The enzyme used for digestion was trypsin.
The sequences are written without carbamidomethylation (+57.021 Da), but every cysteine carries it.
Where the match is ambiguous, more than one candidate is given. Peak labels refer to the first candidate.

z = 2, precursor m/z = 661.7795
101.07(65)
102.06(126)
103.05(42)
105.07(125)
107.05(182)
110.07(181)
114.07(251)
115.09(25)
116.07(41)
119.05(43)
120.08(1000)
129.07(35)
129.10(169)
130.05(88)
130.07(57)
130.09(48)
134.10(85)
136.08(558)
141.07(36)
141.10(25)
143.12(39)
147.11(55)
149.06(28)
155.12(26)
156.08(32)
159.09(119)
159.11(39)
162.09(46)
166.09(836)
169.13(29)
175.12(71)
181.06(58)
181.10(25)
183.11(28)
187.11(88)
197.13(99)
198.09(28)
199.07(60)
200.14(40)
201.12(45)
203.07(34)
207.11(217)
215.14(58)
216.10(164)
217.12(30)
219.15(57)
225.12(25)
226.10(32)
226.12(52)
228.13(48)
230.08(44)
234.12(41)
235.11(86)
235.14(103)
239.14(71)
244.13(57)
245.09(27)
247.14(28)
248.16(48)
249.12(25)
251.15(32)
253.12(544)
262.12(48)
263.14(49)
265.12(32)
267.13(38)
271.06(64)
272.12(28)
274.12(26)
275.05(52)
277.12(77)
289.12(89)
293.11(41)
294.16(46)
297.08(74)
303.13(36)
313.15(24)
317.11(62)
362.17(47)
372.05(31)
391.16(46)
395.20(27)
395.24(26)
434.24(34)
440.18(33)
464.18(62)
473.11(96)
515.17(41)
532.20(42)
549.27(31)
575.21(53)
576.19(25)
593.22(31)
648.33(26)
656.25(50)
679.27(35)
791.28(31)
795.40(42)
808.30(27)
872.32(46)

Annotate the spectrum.
166.09: y1, 253.12: y2, 216.10: b2, 303.13: b3, 532.20: b5, 679.27: b6, 808.30: b7, 235.11: y2-H2O, 198.09: b2-H2O, 199.07: b2-NH3, 515.17: b5-NH3, 791.28: b7-NH3, 159.11: int VS-CO, 187.11: int VS, 203.07: int SD, 230.08: int DN, 234.12: int NF-CO, 235.14: int YV-CO, 249.12: int FE-CO, 262.12: int NF, 263.14: int YV, 265.12: int EY-CO, 277.12: int FE, 293.11: int EY, 317.11: int SDN, 391.16: int NFE, 440.18: int FEY, 464.18: int SDNF, 101.07: immonium Q, 102.06: immonium E, 120.08: immonium F, 136.08: immonium Y

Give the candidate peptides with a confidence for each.
SQSDNFEYVSF
P(correct): 99%
Next best: none

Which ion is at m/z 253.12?
The m/z 253.12 peak is y2, meaning the last 2 residues (SF), charge 1+.